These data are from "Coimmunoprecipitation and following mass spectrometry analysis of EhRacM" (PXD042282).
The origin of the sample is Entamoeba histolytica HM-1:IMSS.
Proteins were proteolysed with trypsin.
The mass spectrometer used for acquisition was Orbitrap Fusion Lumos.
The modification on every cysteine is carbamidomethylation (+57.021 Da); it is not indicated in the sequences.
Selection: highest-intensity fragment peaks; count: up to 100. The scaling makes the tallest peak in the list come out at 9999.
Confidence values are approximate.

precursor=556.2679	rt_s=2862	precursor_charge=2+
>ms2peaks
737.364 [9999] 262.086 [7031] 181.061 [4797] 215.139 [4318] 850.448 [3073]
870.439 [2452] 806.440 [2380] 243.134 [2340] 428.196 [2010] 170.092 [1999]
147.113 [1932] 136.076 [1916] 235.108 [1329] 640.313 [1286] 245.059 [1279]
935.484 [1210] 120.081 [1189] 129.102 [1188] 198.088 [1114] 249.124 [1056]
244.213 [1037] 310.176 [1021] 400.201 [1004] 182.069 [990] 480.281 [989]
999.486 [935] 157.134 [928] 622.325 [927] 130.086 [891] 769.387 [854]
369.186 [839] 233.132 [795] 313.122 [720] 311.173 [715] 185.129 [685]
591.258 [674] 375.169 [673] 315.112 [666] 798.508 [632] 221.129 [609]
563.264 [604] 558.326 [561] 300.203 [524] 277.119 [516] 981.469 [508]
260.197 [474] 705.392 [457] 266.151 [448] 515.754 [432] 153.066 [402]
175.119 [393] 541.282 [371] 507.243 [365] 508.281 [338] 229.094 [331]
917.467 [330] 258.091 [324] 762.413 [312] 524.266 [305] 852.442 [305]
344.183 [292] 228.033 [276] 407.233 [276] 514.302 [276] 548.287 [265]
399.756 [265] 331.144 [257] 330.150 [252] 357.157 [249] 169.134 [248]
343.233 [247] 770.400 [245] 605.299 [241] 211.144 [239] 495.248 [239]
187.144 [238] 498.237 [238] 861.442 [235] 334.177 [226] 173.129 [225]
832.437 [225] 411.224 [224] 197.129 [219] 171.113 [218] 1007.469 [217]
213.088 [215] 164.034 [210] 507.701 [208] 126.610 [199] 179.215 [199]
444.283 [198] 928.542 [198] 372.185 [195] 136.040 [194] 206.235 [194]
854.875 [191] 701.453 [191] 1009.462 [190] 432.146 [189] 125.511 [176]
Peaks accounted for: 147.113 y1; 310.176 y2; 480.281 y4; 640.313 y5; 737.364 y6; 369.186 y6++; 850.448 y7; 262.086 b2; 375.169 b3; 129.102 y1-H2O; 130.086 y1-NH3; 198.088 b2-CH4SO; 245.059 b2-NH3; 311.173 b3-CH4SO; 357.157 b3-H2O; 524.266 prec-CH4SO++; 315.112 int(PCG); 331.144 int(CGL); 334.177 int(GLY); 428.196 int(LPCG); 591.258 int(PCGLY); 136.076 imm Y
First choice: NM[Oxidation]LPCGLYK
Probability: 99%
Mods: oxidation on M2 | Monoisotopic mass: 1110.5202 Da | Error: +1.0 ppm | Matched intensity: 44% | Backbone bonds with an ion: 6 of 8 | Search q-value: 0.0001 | Measured neutral mass: 1110.521 Da | Order not fixed by the main ion series: N1-M2, G6-L7